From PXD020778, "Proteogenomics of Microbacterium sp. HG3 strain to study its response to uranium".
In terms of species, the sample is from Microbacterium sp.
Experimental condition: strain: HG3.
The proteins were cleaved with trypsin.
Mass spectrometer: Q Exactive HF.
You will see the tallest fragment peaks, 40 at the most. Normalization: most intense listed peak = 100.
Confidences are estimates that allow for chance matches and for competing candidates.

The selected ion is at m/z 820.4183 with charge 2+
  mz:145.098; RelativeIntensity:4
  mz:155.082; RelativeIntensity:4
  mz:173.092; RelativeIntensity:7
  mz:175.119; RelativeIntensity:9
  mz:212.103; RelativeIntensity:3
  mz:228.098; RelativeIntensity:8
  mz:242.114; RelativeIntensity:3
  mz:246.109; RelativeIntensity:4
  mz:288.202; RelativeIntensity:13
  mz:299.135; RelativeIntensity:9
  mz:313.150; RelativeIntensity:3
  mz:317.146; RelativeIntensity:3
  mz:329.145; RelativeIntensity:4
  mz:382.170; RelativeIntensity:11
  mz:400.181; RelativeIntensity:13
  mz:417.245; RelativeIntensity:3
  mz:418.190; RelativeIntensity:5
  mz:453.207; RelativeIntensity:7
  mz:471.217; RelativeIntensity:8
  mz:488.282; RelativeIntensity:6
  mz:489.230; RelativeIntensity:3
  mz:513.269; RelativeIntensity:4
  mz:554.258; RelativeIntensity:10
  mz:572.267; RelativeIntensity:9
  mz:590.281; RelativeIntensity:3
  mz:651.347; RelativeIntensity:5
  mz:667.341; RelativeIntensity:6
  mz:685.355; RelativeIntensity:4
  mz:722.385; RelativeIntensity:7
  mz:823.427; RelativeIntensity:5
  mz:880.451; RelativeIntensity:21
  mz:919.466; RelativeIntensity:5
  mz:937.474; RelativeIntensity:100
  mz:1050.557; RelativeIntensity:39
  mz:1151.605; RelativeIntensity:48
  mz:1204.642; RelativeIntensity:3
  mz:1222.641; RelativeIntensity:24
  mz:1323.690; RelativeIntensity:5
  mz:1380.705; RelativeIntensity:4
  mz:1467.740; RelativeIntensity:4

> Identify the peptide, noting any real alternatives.
ATSGTATIGGTAYAELR (prob. 95%)

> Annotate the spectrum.
145.098 → a2
155.082 → b2-H2O
173.092 → b2
175.119 → y1
228.098 → int. TSG-H2O
242.114 → b3-H2O
246.109 → int. TSG
288.202 → y2
299.135 → b4-H2O
317.146 → b4
400.181 → b5-H2O
417.245 → y3
418.190 → b5
471.217 → b6-H2O
488.282 → y4
489.230 → b6
572.267 → b7-H2O
590.281 → b7
651.347 → y5
685.355 → b8-H2O
722.385 → y6
823.427 → y7
880.451 → y8
919.466 → y9-H2O
937.474 → y9
1050.557 → y10
1151.605 → y11
1204.642 → y12-H2O
1222.641 → y12
1323.690 → y13
1380.705 → y14
1467.740 → y15

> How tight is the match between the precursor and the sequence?
Expected m/z 820.4179; deviation +0.4 ppm.

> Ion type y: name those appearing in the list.
y1, y2, y3, y4, y5, y6, y7, y8, y9, y10, y11, y12, y13, y14 and y15.

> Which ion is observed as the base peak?
It is y9 at m/z 937.474: the last 9 residues (GGTAYAELR), charge 1+.